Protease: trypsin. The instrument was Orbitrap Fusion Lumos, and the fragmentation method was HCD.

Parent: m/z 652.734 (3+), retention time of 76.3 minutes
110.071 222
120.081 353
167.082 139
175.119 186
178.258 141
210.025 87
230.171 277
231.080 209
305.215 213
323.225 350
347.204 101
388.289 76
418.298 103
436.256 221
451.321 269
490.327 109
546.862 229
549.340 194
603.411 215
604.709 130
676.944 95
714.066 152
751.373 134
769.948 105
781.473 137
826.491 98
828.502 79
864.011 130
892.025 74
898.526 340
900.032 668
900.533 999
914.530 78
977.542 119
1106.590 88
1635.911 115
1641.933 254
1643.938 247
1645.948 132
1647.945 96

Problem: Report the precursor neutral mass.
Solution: From (m/z − 1.00728) × 3 we get 1955.180 Da.

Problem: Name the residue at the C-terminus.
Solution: That is arginine (R).

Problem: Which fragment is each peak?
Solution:
| m/z | ion |
|---|---|
| 120.08 | immonium F |
| 175.12 | y1+ |
| 305.22 | whole tag |
| 347.20 | y3+ |
| 418.30 | b1+ |
| 490.33 | b3++ |
| 546.86 | b4++ |
| 603.41 | b5++ |
| 676.94 | b6++ |
| 751.37 | y6+ |
| 769.95 | y10++ |
| 977.54 | y8+ |
| 1106.59 | y9+ |

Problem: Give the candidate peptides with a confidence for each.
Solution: {"[TMTpro]-LK[TMTpro]ELIFQETAR": "very high"}

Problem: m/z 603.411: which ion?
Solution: The signal at m/z 603.411 corresponds to b5++, namely the first 5 residues (LKELI), charge 2+.

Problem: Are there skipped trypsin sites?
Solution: 1, after K2.